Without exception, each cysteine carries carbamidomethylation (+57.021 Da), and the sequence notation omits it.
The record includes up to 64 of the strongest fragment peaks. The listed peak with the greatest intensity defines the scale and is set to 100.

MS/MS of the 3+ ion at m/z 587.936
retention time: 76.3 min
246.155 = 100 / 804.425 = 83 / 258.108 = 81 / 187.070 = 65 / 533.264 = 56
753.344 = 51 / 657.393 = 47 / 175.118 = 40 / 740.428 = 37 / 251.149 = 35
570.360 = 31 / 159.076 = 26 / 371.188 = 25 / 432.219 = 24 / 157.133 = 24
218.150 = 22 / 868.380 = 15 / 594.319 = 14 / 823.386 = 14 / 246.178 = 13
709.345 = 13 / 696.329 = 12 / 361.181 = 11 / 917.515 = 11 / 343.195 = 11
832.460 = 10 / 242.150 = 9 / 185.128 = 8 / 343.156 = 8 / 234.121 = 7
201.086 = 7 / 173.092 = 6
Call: LHTELDNADGYTADAR
How sure: highly likely
Runners-up: none close
PTMs: none
Chemical formula: C73H112N22O29
Matched intensity: 61%
Bonds covered: 12 of 15
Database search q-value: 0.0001
Protein's organism: Pseudomonas aeruginosa
Order taken from the database: L1-H2, T3-L5
Peak assignments: 175.12 [y1] | 246.16 [y2] | 361.18 [y3] | 432.22 [y4] | 533.26 [y5] | 696.33 [y6] | 753.34 [y7] | 868.38 [y8] | 251.15 [b2] | 594.32 [b5] | 709.35 [b6] | 823.39 [b7] | 159.08 [int(AD-CO)] | 173.09 [int(TA)] | 187.07 [int(AD)] | 258.11 [int(ADA)]

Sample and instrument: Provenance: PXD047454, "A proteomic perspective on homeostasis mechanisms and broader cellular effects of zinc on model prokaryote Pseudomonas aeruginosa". The sample originates from Pseudomonas aeruginosa PAO1. Digestion: trypsin. Acquisition instrument: Q Exactive.